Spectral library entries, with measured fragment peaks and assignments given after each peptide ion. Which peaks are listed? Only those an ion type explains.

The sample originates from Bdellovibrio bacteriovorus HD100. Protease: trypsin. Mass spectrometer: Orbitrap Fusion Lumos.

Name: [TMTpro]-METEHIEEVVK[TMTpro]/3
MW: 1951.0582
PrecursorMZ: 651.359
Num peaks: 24
110.071 37 H immonium
305.215 8 whole tag
372.176 4 int IEE
436.253 7 b1
451.320 67 y1
457.721 7 b5-H2O++
466.726 94 b5++
523.269 19 b6++
550.388 44 y2
565.296 12 b2
587.789 36 b7++
649.455 23 y3
666.341 13 b3
701.848 7 b9++
760.488 4 y4-H2O
767.393 10 a4
777.380 4 b4-H2O
778.501 16 y4
795.387 100 b4
889.531 7 y5-H2O
904.454 7 a5
907.539 30 y5
932.443 13 b5
1020.624 8 y6
Posterior probability: 0.99

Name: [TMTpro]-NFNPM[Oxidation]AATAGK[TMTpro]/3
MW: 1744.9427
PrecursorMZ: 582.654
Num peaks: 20
245.095 16 int PM[Oxidation]
305.215 6 whole tag
316.132 14 int PM[Oxidation]A
367.229 4 y5-H2O++
419.256 17 b1
451.319 18 y1
508.340 46 y2
538.330 4 a2
566.324 21 b2
579.377 24 y3
652.374 8 a3
680.367 100 b3
680.428 18 y4
733.451 3 y5-H2O
751.464 11 y5
804.488 3 y6-H2O
822.502 7 y6
860.452 2 b5-CH4SO
924.458 3 b5
995.490 2 b6
Posterior probability: 0.99

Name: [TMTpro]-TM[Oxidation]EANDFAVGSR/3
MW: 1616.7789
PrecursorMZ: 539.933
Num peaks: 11
319.173 50 y3
406.262 67 b1
418.241 58 y4
489.278 100 y5
553.297 90 b2
618.342 31 y6-H2O
636.347 76 y6
682.340 81 b3
751.375 45 y7
865.417 59 y8
982.453 31 b6
Posterior probability: 0.99

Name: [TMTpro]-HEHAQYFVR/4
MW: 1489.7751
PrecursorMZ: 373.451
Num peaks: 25
110.071 32 H immonium
120.081 32 F immonium
136.076 38 Y immonium
158.092 5 y1-NH3
175.119 28 y1
257.161 9 y2-NH3
274.187 41 y2
354.691 100 b3++
390.209 36 b4++
404.229 6 y3-NH3
414.278 8 a1
421.255 57 y3
442.273 22 b1
445.232 2 b5-H2O++
454.238 23 b5++
527.259 1 b6-NH3++
543.318 5 a2
571.316 44 b2
584.318 21 y4
680.376 2 a3
695.350 12 y5-NH3
708.377 4 b3
712.374 2 y5
779.412 2 b4
783.413 3 y6
Posterior probability: 0.99

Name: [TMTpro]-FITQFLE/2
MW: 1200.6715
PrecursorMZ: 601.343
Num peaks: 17
120.081 58 F immonium
148.060 6 y1
212.102 6 int TQ-H2O
230.113 4 int TQ
261.143 20 y2
305.216 5 whole tag
424.288 11 a1
452.282 74 b1
565.367 67 b2
638.421 6 a3
648.401 38 b3-H2O
666.412 39 b3
766.478 12 a4
776.460 22 b4-H2O
794.472 100 b4
913.548 11 a5
941.536 22 b5
Posterior probability: 0.99

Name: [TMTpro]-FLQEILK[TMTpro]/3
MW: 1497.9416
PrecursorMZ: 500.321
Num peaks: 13
242.149 5 int LQ
305.213 10 whole tag
424.286 10 a1
451.319 100 y1
452.281 79 b1
537.368 5 a2
564.403 76 y2
565.363 55 b2
665.428 7 a3
677.488 13 y3
693.423 46 b3
806.525 8 y4
822.465 80 b4
Posterior probability: 0.99